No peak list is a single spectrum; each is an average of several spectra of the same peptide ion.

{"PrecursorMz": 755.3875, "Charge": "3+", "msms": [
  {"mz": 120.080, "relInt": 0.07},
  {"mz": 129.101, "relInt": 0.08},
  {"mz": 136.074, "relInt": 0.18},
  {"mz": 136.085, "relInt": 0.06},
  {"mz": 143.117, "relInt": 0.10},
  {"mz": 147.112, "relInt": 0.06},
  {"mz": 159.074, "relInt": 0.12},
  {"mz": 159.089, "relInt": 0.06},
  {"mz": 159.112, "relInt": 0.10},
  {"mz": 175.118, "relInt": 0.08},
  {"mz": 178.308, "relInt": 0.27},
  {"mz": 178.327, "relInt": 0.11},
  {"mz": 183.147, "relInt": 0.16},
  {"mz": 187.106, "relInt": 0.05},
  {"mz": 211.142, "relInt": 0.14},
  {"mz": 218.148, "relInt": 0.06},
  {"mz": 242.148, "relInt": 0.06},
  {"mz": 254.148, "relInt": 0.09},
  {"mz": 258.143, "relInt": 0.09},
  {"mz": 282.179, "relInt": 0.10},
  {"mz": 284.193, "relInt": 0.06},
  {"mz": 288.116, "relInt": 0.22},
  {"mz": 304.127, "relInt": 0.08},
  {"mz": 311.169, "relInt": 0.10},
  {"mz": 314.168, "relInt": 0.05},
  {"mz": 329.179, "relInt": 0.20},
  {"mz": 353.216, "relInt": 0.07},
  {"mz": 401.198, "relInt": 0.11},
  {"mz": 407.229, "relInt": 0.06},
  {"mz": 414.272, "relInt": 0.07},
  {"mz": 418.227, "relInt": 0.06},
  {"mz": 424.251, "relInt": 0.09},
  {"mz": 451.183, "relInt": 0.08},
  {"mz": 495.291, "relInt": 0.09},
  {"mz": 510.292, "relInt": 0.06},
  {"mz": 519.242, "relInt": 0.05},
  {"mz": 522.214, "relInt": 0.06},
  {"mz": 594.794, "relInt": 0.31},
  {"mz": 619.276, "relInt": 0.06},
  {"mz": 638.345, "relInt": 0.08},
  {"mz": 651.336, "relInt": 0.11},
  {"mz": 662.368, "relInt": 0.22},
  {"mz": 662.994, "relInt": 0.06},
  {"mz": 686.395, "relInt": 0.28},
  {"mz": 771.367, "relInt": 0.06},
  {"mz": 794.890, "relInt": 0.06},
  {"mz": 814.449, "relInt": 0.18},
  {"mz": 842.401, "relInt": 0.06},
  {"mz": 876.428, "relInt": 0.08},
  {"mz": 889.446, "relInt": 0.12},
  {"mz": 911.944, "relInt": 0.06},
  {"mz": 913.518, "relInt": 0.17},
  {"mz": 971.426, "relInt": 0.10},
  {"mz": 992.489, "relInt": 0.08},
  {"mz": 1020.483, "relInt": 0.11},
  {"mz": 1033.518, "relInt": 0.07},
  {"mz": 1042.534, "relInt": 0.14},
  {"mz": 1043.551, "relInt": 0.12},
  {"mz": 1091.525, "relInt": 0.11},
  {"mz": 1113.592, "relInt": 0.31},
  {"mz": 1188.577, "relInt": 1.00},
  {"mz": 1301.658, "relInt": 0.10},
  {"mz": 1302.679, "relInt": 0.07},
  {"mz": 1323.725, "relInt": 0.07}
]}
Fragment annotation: 147.112: y(1) +K, 218.148: y(2) +A, 418.227: y(4) +AE, 889.446: y(8), 1020.483: y(9) +M, 1091.525: y(10) +A, 1188.577: y(11) +P, 594.794: y(11) 2+, 1301.658: y(12) +L, 651.336: y(12) 2+, 794.890: y(15) 2+ +SAE, 876.428: y(16) 2+ +Y, 911.944: y(17) 2+ +A, 159.074: b(2) +AS, 329.179: b(4) +LG, 129.101: y(1)-H2O, 401.198: y(4)-NH3, 254.148: b(3)-H2O, 311.169: b(4)-H2O, 424.251: b(5)-H2O, 495.291: b(6)-H2O, 183.147: int(LP-CO), 211.142: int(LP), 242.148: int(GLA), 258.143: int(SLG), 282.179: int(LPA), 284.193: int(LGL), 288.116: int(SAE), 314.168: int(AEL), 451.183: int(YSAE), 136.074: Y immonium, 1302.679: y(12) isotope
Interpretation: ASLGLAYSAELPAMDDLKAEAK
Estimated probability: 0.99
Formula: C99H162N24O34S
Calculated monoisotopic mass: 2263.1406 Da
Share of listed intensity explained: 56%
Organism: Escherichia coli
Residues whose order the peaks leave open: A1-S2, L3-G4, S8-E10, D15-K18, A19-E20

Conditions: The specimen is from Escherichia coli. Note that fragmentation was by HCD.